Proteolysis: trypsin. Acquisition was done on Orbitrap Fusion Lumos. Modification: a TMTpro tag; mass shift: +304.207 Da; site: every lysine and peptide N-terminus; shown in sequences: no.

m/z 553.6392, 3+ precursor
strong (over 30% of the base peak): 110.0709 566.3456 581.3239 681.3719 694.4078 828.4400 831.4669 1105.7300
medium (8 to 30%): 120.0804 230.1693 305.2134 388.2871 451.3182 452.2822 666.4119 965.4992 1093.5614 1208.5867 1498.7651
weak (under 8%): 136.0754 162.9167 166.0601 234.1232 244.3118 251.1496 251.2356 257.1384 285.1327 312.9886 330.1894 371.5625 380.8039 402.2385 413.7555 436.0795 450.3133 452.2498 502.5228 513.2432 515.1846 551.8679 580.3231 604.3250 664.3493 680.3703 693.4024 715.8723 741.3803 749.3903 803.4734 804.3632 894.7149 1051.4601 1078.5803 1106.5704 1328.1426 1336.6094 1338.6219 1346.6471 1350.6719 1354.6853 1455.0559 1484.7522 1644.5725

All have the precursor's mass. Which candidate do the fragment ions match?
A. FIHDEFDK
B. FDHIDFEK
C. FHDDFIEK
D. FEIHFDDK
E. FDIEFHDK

D, peptide FEIHFDDK.

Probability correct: 0.99
Peaks accounted for: 694.41 [b3], 110.07 [H immonium], 581.32 [b2], 828.44 [y4], 681.37 [y3], 831.47 [b4], 566.35 [y2], 451.32 [y1], 965.50 [y5], 666.41 [a3], 1093.56 [b6], 452.28 [b1], 305.21 [tag ion], 120.08 [F immonium], 1208.59 [b7], 251.15 [IH internal], 285.13 [HF internal], 257.14 [HF-CO internal], 803.47 [a4], 1078.58 [y6], 664.35 [y3-NH3], 513.24 [IHFD internal], 515.18 [HFDD internal]